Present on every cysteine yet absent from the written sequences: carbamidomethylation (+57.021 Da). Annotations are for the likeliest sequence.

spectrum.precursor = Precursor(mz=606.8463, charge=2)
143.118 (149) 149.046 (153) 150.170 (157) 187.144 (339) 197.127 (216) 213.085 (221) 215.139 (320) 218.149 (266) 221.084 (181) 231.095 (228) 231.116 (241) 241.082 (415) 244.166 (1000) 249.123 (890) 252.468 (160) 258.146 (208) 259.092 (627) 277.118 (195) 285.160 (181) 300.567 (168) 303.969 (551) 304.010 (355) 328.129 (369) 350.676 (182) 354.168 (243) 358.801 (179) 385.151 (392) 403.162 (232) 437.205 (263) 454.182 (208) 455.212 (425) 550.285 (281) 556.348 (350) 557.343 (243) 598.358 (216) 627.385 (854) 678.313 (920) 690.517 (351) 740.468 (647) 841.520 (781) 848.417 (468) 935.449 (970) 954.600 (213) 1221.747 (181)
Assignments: a2 231.095 | b2-H2O 241.082 | y2 244.166 | b2 259.092 | b3-H2O 354.168 | b4-H2O 455.212 | y5 556.348 | y6 627.385 | y7 740.468 | y8 841.520 | y9 954.600
Peptide call: EEITLAVNVPK
Confidence: 99%
PTMs: none; Chemical formula: C54H93N13O18; Theoretical neutral mass: 1211.6762 Da; Precursor error: +1.6 ppm; Matched intensity: 36%; Cleavages seen: 6 of 10; Species: Danio rerio; Observed mass: 1211.678 Da; Order taken from the database: V7-V9, P10-K11

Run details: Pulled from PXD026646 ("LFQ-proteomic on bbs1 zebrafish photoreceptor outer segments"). The sample analysed here came from Danio rerio. Sample conditions: material: photoreceptor outer segments (retina); genotype: bbs1 knockout; time: adult, 5 months; extract: sucrose gradient enriched outer segments. Enzyme used for proteolysis: trypsin. Fragment spectra were generated by HCD and measured on Q Exactive HF.